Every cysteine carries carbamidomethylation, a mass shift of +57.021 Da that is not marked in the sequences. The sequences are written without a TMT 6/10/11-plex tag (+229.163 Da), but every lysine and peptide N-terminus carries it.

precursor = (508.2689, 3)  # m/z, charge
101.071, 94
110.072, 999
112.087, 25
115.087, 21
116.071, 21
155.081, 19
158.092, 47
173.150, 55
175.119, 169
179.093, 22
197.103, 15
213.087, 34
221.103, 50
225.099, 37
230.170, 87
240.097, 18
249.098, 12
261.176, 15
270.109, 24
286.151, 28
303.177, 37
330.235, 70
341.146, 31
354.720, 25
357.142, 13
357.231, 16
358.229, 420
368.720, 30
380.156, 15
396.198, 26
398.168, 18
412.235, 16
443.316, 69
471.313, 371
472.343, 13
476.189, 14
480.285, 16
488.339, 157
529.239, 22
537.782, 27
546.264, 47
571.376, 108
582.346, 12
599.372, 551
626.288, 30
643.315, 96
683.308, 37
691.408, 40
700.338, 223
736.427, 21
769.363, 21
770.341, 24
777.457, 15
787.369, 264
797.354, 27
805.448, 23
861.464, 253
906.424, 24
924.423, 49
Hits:
- QLQHSGPDQQR: 0.99
Chemical formula: C60[13C]4H104N21[15N]O21
Monoisotopic mass: 1521.7851 Da
Matched intensity: 84%
Bonds covered: 9 of 10
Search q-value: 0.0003
From protein: Tyrosine-protein kinase JAK3 (JAK3, P52333)
Position in protein: 856-866
Observed mass: 1521.785 Da
Order not fixed by the main ion series: D8-Q9
Peak identities: imm. Q 101.071; imm. H 110.072; imm. R-NH3 112.087; int GP 155.081; y1-NH3+ 158.092; y1+ 175.119; int HS-CO 197.103; int PD 213.087; int HS 225.099; tag ion 230.170; int GPD 270.109; y2-NH3+ 286.151; y2+ 303.177; a1+ 330.235; int PDQ 341.146; int SGPD 357.142; b1+ 358.229; b4++ 368.720; int GPDQ 398.168; b5++ 412.235; a2+ 443.316; b2+ 471.313; y4-NH3+ 529.239; b8-H2O++ 537.782; y4+ 546.264; a3+ 571.376; b3-NH3+ 582.346; b3+ 599.372; y5-NH3+ 626.288; y5+ 643.315; y6-NH3+ 683.308; y6+ 700.338; b4+ 736.427; y7-H2O+ 769.363; y7-NH3+ 770.341; y7+ 787.369; b5-H2O+ 805.448; y8-H2O+ 906.424; y8+ 924.423

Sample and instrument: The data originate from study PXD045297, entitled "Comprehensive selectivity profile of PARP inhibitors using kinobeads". Organism of origin: Homo sapiens. Conditions of this sample: material: lysate mix of HEK293, K-562, HepG2 cells and placenta; method: kinobeads pull-down, TMT labelled. Enzyme: trypsin.